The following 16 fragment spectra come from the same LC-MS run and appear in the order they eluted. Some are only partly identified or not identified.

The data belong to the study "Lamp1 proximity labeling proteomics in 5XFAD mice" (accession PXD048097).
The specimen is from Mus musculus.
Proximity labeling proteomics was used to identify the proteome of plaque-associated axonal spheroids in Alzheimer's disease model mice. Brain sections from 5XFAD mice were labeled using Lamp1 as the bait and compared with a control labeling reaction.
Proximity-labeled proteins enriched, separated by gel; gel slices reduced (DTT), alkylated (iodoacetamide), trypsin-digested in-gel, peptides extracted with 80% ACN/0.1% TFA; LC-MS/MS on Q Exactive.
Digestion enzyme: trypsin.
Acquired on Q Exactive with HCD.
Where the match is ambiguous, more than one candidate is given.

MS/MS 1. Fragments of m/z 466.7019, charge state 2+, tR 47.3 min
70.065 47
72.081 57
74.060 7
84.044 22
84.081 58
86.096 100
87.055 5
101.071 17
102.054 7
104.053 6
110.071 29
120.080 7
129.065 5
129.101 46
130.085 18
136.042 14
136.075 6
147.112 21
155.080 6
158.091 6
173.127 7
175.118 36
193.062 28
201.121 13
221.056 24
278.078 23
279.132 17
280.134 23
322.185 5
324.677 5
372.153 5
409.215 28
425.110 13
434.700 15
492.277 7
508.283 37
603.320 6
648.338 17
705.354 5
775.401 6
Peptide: M[Dioxidation]GGM[Oxidation]VSFR
How sure: probable
Share of listed intensity explained: 39%; Source protein: Acetyl-CoA carboxylase 1 (Acaca, Q5SWU9); Location: 1232-1239; Order not shown by the fragments: M1-G2
Peak assignments: 72.081 = imm V, 104.053 = imm M, 120.080 = imm F, 136.042 = a1, 158.091 = y1-NH3, 175.118 = y1, 193.062 = a2, 221.056 = b2, 278.078 = b3, 322.185 = y2, 409.215 = y3, 425.110 = b4, 434.700 = parent-CH4SO 2+, 508.283 = y4, 648.338 = y6-CH4SO

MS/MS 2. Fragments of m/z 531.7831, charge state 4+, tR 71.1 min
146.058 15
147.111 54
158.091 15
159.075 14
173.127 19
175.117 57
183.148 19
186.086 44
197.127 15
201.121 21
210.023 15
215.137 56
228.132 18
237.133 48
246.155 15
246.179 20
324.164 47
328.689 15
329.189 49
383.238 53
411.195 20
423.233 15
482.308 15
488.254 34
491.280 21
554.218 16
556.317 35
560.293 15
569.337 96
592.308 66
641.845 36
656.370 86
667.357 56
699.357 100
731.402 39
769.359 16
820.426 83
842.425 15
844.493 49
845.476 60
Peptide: M[Oxidation]GIK[Methyl]TVAIHSDVDASSVHVK
How sure: favoured
Peak assignments: 147.111 = y1, 159.075 = int. AS, 173.127 = int. TV-CO, 201.121 = int. TV, 237.133 = int. VH, 246.179 = y2, 324.164 = int. SVH, 328.689 = y6 2+, 383.238 = y3, 411.195 = int. SSVH, 423.233 = int. SVHV, 482.308 = y4, 491.280 = b9 2+, 569.337 = y5, 592.308 = b11 2+, 641.845 = b12 2+, 656.370 = y6, 699.357 = b13 2+, 731.402 = b7, 842.425 = y8, 844.493 = b8

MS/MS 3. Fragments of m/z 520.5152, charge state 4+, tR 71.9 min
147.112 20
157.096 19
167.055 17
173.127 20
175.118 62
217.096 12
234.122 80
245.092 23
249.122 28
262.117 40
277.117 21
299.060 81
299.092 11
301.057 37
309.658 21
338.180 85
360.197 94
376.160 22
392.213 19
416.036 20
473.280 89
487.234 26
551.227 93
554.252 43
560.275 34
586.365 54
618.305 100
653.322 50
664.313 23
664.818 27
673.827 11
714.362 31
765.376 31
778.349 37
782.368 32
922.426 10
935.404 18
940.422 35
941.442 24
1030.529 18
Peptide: GATLSHHNIVNN[Deamidated]SM[Oxidation]LIGQR
How sure: outside chance
Alternative assignments: GATLSHHNIVN[Deamidated]NSM[Oxidation]LIGQR (outside chance); GATLSHHN[Deamidated]IVNNSM[Oxidation]LIGQR (outside chance)
Same sequence; the site is what is uncertain.
Source protein: Medium-chain acyl-CoA ligase ACSF2, mitochondrial (Acsf2, Q8VCW8); Location: 272-290
Peak assignments (first sequence): 175.118 = y1, 338.180 = int. LSH, 360.197 = y3, 473.280 = y4, 586.365 = y5, 664.818 = b13-H2O 2+, 673.827 = b13 2+, 1030.529 = b10

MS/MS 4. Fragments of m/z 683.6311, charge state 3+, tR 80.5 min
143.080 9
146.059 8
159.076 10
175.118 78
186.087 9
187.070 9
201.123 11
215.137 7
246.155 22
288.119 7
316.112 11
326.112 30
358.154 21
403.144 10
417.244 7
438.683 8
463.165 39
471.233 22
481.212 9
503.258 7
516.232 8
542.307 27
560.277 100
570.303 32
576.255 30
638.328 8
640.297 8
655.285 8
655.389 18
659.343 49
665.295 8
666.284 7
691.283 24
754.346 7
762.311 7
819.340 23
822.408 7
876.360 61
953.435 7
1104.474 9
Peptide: AATGEEVSAEDLGGADLHC[Trioxidation]R
How sure: probable
Share of listed intensity explained: 49%; Source protein: Methylcrotonoyl-CoA carboxylase beta chain, mitochondrial (Mccc2, Q3ULD5); Location: 249-268; Order not shown by the fragments: T3-E10, D11-L12
Peak assignments: 143.080 = b2, 159.076 = int. TG, 175.118 = y1, 186.087 = int. GGA, 187.070 = int. GE, 288.119 = int. TGE, 316.112 = int. GEE, 326.112 = y2, 403.144 = int. SAED, 438.683 = y8 2+, 463.165 = y3, 576.255 = y4, 640.297 = b7-H2O, 691.283 = y5, 762.311 = y6, 819.340 = y7, 876.360 = y8, 1104.474 = y10

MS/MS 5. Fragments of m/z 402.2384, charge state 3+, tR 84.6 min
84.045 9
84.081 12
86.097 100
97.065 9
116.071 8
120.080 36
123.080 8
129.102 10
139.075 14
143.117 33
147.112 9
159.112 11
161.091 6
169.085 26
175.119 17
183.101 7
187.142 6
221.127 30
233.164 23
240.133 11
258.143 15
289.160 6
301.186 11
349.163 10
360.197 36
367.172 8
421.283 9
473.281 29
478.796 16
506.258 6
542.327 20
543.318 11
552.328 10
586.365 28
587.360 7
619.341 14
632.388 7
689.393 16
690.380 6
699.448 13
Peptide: TFDK[Methyl]ILIANR
How sure: probable
Share of listed intensity explained: 55%; Source protein: Propionyl-CoA carboxylase alpha chain, mitochondrial (Pcca, Q91ZA3); Location: 58-67; Order not shown by the fragments: none
Peak assignments: 86.097 = imm L/I, 120.080 = imm F, 175.119 = y1, 221.127 = a2, 258.143 = int. DK[Methyl], 289.160 = y2, 360.197 = y3, 421.283 = y7 2+, 473.281 = y4, 478.796 = y8 2+, 506.258 = b4, 552.328 = y9 2+, 586.365 = y5, 619.341 = b5, 699.448 = y6

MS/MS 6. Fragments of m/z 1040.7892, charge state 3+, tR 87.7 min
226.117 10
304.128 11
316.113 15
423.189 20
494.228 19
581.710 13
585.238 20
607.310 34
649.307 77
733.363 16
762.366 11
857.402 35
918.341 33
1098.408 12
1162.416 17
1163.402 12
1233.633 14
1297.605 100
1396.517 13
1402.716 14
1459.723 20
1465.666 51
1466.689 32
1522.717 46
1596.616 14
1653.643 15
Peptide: unassigned

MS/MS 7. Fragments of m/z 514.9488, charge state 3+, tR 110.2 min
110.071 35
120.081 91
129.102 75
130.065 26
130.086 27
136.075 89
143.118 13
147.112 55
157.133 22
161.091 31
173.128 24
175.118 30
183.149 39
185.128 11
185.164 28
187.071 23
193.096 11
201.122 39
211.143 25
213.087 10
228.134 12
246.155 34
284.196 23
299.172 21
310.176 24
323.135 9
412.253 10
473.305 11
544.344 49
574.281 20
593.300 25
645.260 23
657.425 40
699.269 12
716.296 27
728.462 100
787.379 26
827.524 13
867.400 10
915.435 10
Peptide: QAMGEQAVALAK[Formyl]AVK
How sure: probable
Share of listed intensity explained: 40%; Source protein: Propionyl-CoA carboxylase alpha chain, mitochondrial (Pcca, Q91ZA3); Location: 310-324; Order not shown by the fragments: Q1-Q6, K12-V14
Peak assignments: 129.102 = y1-H2O, 130.086 = y1-NH3, 147.112 = y1, 284.196 = int. VAL, 299.172 = int. QAV, 412.253 = int. ALAK[Formyl], 473.305 = y4, 544.344 = y5, 645.260 = b6, 657.425 = y6, 699.269 = b7-NH3, 716.296 = b7, 728.462 = y7, 827.524 = y8

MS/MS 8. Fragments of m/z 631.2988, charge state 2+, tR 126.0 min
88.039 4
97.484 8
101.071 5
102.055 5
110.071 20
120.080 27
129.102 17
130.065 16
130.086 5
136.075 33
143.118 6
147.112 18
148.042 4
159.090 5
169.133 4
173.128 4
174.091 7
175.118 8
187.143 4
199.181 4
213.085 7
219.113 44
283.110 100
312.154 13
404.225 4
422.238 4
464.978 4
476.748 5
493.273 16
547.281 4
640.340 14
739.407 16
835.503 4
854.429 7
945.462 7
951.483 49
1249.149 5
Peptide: M[Oxidation]YPDVFAQFK
How sure: secure
Share of listed intensity explained: 76%; Order not shown by the fragments: M1-Y2, Q8-F9
Peak assignments: 88.039 = imm D, 101.071 = imm Q, 120.080 = imm F, 129.102 = y1-H2O, 130.086 = y1-NH3, 136.075 = imm Y, 147.112 = y1, 213.085 = int. PD, 219.113 = int. FA, 283.110 = a2, 312.154 = int. PDV, 404.225 = y3-H2O, 422.238 = y3, 493.273 = y4, 640.340 = y5, 739.407 = y6, 854.429 = y7, 951.483 = y8

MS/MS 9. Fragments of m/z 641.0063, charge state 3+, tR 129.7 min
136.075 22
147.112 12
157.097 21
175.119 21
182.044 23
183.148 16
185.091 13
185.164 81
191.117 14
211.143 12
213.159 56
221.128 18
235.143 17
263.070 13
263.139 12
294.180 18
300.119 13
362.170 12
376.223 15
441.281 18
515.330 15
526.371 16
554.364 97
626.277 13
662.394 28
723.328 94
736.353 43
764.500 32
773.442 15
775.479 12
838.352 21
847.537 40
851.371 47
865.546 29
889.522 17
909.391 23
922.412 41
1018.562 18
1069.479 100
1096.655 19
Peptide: K[Methyl]QGLLPLTFADPSDYNK
How sure: probable
Share of listed intensity explained: 39%; Source protein: Aconitate hydratase, mitochondrial (Aco2, Q99KI0); Location: 701-717; Order not shown by the fragments: K1-L4, P6-L7, S13-N16
Peak assignments: 136.075 = imm Y, 147.112 = y1, 300.119 = int. DPS, 362.170 = y6 2+, 441.281 = b4, 526.371 = a5, 554.364 = b5, 626.277 = y5, 723.328 = y6, 764.500 = b7, 838.352 = y7, 847.537 = b8-H2O, 865.546 = b8, 909.391 = y8

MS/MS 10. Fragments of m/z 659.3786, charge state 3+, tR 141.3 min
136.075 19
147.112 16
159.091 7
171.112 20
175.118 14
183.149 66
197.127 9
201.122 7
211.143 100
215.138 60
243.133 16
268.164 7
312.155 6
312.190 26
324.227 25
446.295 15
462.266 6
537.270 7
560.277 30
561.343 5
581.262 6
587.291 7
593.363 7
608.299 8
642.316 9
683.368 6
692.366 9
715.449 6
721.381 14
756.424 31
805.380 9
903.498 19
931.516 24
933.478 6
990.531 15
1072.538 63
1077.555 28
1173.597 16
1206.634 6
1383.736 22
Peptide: LGVPLLPLTPAVYHGATEK
How sure: probable
Share of listed intensity explained: 35%; Source protein: Malonate--CoA ligase ACSF3, mitochondrial (Acsf3, Q3URE1); Location: 163-181; Order not shown by the fragments: L1-G2, V3-L6, P7-L8, P10-V12, H14-E18
Peak assignments: 136.075 = imm Y, 147.112 = y1, 171.112 = b2, 268.164 = int. PAV, 312.190 = int. PLT, 324.227 = int. PLL, 587.291 = y11 2+, 642.316 = y6, 683.368 = y13-H2O 2+, 692.366 = y13 2+, 805.380 = y7, 903.498 = y17 2+, 1072.538 = y10, 1173.597 = y11, 1383.736 = y13

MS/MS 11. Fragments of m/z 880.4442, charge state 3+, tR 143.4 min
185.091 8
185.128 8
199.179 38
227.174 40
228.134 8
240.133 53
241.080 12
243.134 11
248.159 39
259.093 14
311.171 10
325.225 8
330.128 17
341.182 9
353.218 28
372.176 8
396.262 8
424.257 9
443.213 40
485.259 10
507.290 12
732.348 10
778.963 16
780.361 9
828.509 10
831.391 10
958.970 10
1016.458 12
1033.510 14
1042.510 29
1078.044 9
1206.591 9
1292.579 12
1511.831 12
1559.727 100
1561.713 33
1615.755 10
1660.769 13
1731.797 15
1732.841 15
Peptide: IIEEAPAAIATPAVFEHME[Methyl]QC[Carbamidomethyl]AVK
How sure: outside chance
Alternative assignments: IIEEAPAAIATPAVFEHMEQC[Carbamidomethyl]AVK[Methyl] (outside chance)
Same sequence; the site is what is uncertain.
Peak assignments (first sequence): 185.128 = int. AI, 199.179 = a2, 227.174 = b2, 240.133 = int. APA, 241.080 = int. EE-H2O, 243.134 = int. IE, 259.093 = int. EE, 311.171 = int. APAA, 330.128 = int. EEA, 341.182 = int. ATPA, 353.218 = int. PAAI, 372.176 = int. IEE, 443.213 = int. IEEA, 485.259 = b4, 780.361 = y13 2+, 1016.458 = y8, 1033.510 = y19-H2O 2+, 1042.510 = y19 2+, 1078.044 = y20 2+, 1292.579 = y10, 1559.727 = y13, 1660.769 = y14, 1731.797 = y15

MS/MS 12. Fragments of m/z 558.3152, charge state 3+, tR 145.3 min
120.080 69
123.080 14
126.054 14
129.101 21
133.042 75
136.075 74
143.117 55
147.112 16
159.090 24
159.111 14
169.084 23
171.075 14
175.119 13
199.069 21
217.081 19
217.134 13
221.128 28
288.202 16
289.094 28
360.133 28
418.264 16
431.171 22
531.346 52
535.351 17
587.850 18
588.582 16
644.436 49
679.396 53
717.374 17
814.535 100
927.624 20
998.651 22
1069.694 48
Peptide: ESVC[Carbamidomethyl]QAALGLILK[Methyl]EK
How sure: favoured
Alternative assignments: ESVC[Carbamidomethyl]QAALGLILKE[Methyl]K (outside chance)
Same sequence; the site is what is uncertain.
Source protein: Methylcrotonoyl-CoA carboxylase subunit alpha, mitochondrial (Mccc1, Q99MR8); Location: 502-516
Peak assignments (first sequence): 129.101 = y1-H2O, 133.042 = imm C(cam), 147.112 = y1, 199.069 = b2-H2O, 217.081 = b2, 289.094 = int. C[Carbamidomethyl]Q, 360.133 = int. C[Carbamidomethyl]QA, 418.264 = y3, 431.171 = int. C[Carbamidomethyl]QAA, 531.346 = y4, 535.351 = y10 2+, 644.436 = y5, 679.396 = y12 2+, 814.535 = y7, 927.624 = y8, 998.651 = y9, 1069.694 = y10

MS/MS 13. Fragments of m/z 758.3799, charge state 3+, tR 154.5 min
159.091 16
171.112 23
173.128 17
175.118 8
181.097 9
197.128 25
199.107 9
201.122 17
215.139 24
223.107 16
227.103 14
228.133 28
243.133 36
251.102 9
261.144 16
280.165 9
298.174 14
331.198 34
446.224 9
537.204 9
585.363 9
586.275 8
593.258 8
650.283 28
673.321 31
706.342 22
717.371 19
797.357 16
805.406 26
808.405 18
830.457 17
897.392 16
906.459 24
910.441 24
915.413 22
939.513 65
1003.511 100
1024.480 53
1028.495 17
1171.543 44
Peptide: unknown

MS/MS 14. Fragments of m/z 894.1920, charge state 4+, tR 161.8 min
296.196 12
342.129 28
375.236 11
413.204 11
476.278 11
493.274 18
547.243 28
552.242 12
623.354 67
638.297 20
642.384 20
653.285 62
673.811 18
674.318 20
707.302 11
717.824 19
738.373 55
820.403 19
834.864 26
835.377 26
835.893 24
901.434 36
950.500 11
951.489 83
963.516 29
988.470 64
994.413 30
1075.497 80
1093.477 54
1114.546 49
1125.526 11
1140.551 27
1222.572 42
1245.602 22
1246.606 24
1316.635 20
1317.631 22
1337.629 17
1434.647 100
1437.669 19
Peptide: EKGTLLYGTPTM[Oxidation]FVDILNQPDFSSYDFTSIR as its M+2 isotope
How sure: probable
Share of listed intensity explained: 43%; Source protein: Medium-chain acyl-CoA ligase ACSF2, mitochondrial (Acsf2, Q8VCW8); Location: 348-378; Order not shown by the fragments: E1-L6, Y7-T9, P10-Q19, P20-D21, S29-R31
Peak assignments: 375.236 = y3, 476.278 = y4, 623.354 = y5, 642.384 = b6, 707.302 = int. PTM[Oxidation]FVD, 717.824 = y12 2+, 738.373 = y6, 901.434 = y7, 963.516 = b9, 988.470 = y8, 1075.497 = y9, 1222.572 = y10, 1434.647 = y12

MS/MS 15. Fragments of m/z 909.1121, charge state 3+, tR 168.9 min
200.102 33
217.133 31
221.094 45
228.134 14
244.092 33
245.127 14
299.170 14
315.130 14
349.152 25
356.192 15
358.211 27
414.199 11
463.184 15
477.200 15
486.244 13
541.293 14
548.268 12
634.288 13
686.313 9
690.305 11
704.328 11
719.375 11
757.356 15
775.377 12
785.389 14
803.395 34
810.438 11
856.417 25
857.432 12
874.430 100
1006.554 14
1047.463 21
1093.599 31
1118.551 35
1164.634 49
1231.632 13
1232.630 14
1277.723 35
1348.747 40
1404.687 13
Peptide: VSM[Oxidation]ELGGLAPFIVFDSANVDQAVAGAM
How sure: probable
Share of listed intensity explained: 53%; Source protein: Succinate-semialdehyde dehydrogenase, mitochondrial (Aldh5a1, Q8BWF0); Location: 291-317; Order not shown by the fragments: V1-E4, L5-G7, P10-F11, V13-V23, A24-G25, A26-M27
Peak assignments: 200.102 = int. AGA, 221.094 = y2, 228.134 = int. LGG, 299.170 = int. QAV, 315.130 = int. DQA, 349.152 = y4, 358.211 = int. PFI, 414.199 = int. VDQA, 463.184 = b4, 477.200 = int. SM[Oxidation]EL, 690.305 = b7, 719.375 = int. PFIVFD, 785.389 = b8-H2O, 803.395 = b8, 856.417 = b9-H2O, 874.430 = b9, 1118.551 = b11, 1231.632 = b12, 1232.630 = b12 iso1

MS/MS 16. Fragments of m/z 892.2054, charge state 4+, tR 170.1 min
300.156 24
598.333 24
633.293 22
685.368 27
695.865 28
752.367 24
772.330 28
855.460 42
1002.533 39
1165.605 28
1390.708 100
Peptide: LDAAIENIEHLLASENQAIEPQYFGLSYLFR as its M+1 isotope
How sure: uncertain
Peak assignments: 300.156 = b3, 598.333 = y4, 685.368 = y5, 695.865 = y11 2+, 855.460 = y7, 1002.533 = y8, 1165.605 = y9, 1390.708 = y11